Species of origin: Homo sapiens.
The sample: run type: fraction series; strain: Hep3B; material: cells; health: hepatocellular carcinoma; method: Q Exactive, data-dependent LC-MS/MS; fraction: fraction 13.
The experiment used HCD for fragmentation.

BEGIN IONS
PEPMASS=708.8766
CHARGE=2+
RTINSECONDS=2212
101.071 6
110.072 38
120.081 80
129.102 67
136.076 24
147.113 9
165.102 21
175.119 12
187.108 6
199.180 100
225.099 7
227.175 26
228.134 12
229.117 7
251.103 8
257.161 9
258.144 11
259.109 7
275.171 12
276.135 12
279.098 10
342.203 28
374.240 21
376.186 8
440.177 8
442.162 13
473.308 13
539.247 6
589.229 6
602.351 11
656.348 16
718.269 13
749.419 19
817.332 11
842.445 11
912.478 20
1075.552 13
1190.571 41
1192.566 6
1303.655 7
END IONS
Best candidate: IIDYYFEVVQK (0.99)
Modified residues: none | Elemental formula: C69H101N13O19 | Explained intensity: 78% | Protein: Copine-3 (CPNE3, O75131) | Protein's organism: Homo sapiens
Matched peaks:
- 101.07: Q immonium
- 120.08: F immonium
- 129.10: y1-H2O
- 136.08: Y immonium
- 147.11: y1
- 199.18: a2
- 227.18: b2
- 228.13: internal VQ
- 229.12: internal ID
- 251.10: internal DY-CO
- 257.16: y2-H2O
- 258.14: y2-NH3
- 275.17: y2
- 279.10: internal DY
- 342.20: b3
- 374.24: y3
- 376.19: internal FEV
- 442.16: internal DYY
- 473.31: y4
- 539.25: internal YFEV
- 589.23: internal DYYF
- 602.35: y5
- 749.42: y6
- 912.48: y7
- 1075.55: y8
- 1190.57: y9
- 1303.66: y10